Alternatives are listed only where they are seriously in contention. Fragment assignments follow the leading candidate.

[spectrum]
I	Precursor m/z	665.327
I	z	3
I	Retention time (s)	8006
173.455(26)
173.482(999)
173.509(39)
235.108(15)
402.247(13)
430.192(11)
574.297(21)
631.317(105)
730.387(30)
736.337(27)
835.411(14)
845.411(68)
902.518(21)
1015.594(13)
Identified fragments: 235.11 a2, 402.25 y3, 430.19 internal NSLD, 574.30 y5, 631.32 y6, 730.39 y7, 736.34 b6, 835.41 b7, 845.41 y8
Sequences that fit:
  DFVM[Oxidation]NLVNSLDVGGDNIR 90%
Modifications: oxidation on M4
Formula: C84H136N24O30S
Matched intensity: 22%
Cleavages seen: 7 of 17
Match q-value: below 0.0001

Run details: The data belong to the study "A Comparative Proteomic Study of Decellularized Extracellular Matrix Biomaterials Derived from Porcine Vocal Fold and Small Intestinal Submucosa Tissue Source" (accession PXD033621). Origin (species): Sus scrofa. The sample: material: vocal fold; treatment: native (not decellularized). Digestion of the proteins employed trypsin. Acquired on Orbitrap Fusion.